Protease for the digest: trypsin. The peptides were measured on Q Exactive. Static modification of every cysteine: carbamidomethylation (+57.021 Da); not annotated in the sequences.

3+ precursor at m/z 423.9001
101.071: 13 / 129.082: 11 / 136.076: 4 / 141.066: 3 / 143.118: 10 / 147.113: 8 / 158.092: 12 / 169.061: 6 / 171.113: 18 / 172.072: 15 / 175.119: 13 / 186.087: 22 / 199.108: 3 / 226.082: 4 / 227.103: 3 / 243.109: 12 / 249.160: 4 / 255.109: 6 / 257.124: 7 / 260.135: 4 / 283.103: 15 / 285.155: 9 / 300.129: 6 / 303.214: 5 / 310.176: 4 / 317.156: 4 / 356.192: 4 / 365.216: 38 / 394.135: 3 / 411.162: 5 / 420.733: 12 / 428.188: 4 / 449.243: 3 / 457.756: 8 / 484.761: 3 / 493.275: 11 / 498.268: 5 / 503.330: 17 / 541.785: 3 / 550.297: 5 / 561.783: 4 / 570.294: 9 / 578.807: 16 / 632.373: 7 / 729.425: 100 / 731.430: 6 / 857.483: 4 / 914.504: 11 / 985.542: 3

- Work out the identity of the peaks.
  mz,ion
101.07,imm Q
143.12,a_2
158.09,y_1-NH3
171.11,b_2
172.07,int GN
175.12,y_1
186.09,int NA
199.11,int PE-CO
227.10,int PE
243.11,int GNA
257.12,int AGQ
285.16,b_3
300.13,int GNAG
303.21,y_2
356.19,b_4
365.22,y_6++
420.73,y_7-NH3++
449.24,y_8-NH3++
457.76,y_8++
484.76,y_9-NH3++
493.28,y_9++
503.33,y_4
541.79,y_10-NH3++
550.30,y_10++
570.29,y_11-NH3++
578.81,y_11++
632.37,y_5
729.43,y_6
857.48,y_7
914.50,y_8
985.54,y_9

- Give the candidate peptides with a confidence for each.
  {"LGNAGQPESIKR": 0.99}

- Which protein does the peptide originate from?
  Vitellogenin-A2 (P18709), residues 484 to 495 (shared; other genes: 1).